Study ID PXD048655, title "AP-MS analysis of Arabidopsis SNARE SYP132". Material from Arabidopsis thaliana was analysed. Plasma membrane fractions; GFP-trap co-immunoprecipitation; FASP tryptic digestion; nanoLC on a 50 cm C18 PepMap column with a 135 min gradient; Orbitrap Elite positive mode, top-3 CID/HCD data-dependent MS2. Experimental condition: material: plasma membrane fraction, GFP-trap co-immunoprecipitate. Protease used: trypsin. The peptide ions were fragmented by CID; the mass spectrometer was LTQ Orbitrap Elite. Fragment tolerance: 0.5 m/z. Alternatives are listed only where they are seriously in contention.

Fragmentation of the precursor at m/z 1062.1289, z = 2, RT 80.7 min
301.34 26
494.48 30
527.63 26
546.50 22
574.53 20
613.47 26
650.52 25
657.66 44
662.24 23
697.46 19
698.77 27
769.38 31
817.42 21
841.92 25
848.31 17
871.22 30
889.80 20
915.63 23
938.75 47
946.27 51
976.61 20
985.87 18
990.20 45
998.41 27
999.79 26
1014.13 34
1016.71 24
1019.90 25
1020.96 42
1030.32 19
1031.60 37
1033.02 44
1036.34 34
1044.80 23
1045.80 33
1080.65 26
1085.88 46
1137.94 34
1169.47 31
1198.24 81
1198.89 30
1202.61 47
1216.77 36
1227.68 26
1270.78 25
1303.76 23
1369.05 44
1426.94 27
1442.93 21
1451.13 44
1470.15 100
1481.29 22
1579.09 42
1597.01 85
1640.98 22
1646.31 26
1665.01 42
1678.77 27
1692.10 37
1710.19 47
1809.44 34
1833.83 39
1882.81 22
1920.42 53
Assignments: 527.63 [y5] | 697.46 [y7 +AV] | 938.75 [y9 +QI] | 1085.88 [y10 +M(ox)] | 1198.89 [y11 +L] | 1470.15 [y14 +SAI] | 1426.94 [b13] | 1597.01 [b15 +AV] | 1710.19 [b16 +L] | 1920.42 [b18 +PI] | 1579.09 [b15-H2O] | 1692.10 [b16-H2O]
Interpretation: TQPLTISAILM(ox)QIAVLPIGK, probability 90%
Elemental formula: C97H171N23O27S
Calculated mass: 2122.2435 Da
Error: -0.1 ppm
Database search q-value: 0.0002
Observed mass: 2122.243 Da
Order not fixed by the main ion series: T1-I6, S7-I9, Q12-I13, A14-V15, P17-I18, G19-K20